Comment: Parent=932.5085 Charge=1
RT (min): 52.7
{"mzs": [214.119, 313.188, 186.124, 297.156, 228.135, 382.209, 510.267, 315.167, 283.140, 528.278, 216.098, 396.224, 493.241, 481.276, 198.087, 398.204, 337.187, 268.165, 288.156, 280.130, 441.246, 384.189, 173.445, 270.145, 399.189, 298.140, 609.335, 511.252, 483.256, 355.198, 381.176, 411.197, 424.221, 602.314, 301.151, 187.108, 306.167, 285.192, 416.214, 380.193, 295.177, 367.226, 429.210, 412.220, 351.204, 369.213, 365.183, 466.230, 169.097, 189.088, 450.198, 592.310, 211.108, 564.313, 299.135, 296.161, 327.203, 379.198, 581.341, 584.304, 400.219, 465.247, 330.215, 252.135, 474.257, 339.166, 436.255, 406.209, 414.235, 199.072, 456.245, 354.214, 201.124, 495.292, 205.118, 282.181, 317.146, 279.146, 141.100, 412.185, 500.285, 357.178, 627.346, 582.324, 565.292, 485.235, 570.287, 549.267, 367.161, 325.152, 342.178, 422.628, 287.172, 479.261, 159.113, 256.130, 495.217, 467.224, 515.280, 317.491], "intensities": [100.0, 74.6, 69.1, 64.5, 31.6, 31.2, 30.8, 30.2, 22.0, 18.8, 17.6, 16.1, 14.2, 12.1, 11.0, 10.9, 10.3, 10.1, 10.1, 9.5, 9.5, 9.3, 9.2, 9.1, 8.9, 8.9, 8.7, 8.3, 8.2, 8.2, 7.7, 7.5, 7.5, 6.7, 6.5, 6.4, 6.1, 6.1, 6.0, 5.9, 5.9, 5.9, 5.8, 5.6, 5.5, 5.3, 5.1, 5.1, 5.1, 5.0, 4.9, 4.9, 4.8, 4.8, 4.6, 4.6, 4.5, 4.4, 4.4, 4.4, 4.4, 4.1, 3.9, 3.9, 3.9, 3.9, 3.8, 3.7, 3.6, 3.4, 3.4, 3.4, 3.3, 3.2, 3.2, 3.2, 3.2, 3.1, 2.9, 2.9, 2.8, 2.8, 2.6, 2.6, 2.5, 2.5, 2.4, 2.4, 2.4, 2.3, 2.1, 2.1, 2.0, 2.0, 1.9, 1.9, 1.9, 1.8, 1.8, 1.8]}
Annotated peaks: 205.118 = y2 +SV | 306.167 = y3 +T | 214.119 = b2 +NV | 313.188 = b3 +V | 441.246 = b4 +Q | 528.278 = b5 +S | 627.346 = b6 +V | 187.108 = y2-H2O | 288.156 = y3-H2O | 474.257 = y5-H2O | 602.314 = y6-H2O | 424.221 = b4-NH3 | 510.267 = b5-H2O | 511.252 = b5-NH3 | 609.335 = b6-H2O | 186.124 = a2 | 285.192 = a3 | 500.285 = a5 | 297.156 = internal VQS-H2O | 315.167 = internal VQS | 327.203 = internal VVQ | 414.235 = internal VVQS | 416.214 = internal QSVT
Rank 1: NVVQSVTSV (prob. 0.99)
PTMs: none
Calculated monoisotopic mass: 931.4975 Da
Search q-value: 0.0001
Protein match: Gamma-synuclein (SNCG, O76070)
Protein positions: 47-55
Protein's organism: Homo sapiens
Order not fixed by the main ion series: N1-V2, S8-V9

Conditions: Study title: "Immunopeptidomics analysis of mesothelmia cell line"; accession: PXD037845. Species: Homo sapiens. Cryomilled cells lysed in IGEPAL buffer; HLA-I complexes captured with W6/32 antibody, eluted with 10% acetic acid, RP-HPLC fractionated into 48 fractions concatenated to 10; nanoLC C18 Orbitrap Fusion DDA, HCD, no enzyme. Peptides analyzed as is, no protease digest. Instrument used: Orbitrap Fusion.